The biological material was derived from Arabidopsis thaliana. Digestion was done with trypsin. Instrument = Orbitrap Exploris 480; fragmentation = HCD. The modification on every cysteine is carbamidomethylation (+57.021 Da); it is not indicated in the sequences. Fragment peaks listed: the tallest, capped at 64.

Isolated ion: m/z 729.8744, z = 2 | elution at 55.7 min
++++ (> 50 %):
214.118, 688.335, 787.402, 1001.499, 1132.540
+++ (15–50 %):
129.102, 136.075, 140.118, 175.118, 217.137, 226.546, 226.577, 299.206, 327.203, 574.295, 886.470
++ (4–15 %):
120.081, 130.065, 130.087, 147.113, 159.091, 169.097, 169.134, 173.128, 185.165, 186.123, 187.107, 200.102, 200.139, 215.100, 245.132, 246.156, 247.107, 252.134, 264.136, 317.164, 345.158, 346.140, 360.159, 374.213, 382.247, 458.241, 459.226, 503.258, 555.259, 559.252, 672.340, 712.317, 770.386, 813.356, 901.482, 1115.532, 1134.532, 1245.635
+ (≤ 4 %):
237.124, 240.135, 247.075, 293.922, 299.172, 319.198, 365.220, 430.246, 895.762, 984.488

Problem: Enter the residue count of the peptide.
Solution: The peptide has 14 residues.

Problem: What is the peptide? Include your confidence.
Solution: GGVIMDVVNAEQAR
Reliability: almost certain, 99%

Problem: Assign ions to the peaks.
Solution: 175.118 (y1) | 186.123 (a3) | 200.102 (internal QA) | 214.118 (b3) | 217.137 (internal IM-CO) | 245.132 (internal IM) | 246.156 (y2) | 247.075 (internal MD) | 299.206 (a4) | 327.203 (b4) | 346.140 (internal MDV) | 360.159 (internal IMD) | 374.213 (y3) | 430.246 (a5) | 458.241 (b5) | 459.226 (internal VIMD) | 503.258 (y4) | 555.259 (b6-H2O) | 574.295 (y5) | 672.340 (b7) | 688.335 (y6) | 770.386 (y7-NH3) | 787.402 (y7) | 886.470 (y8) | 984.488 (y9-NH3) | 1001.499 (y9) | 1132.540 (y10) | 1245.635 (y11)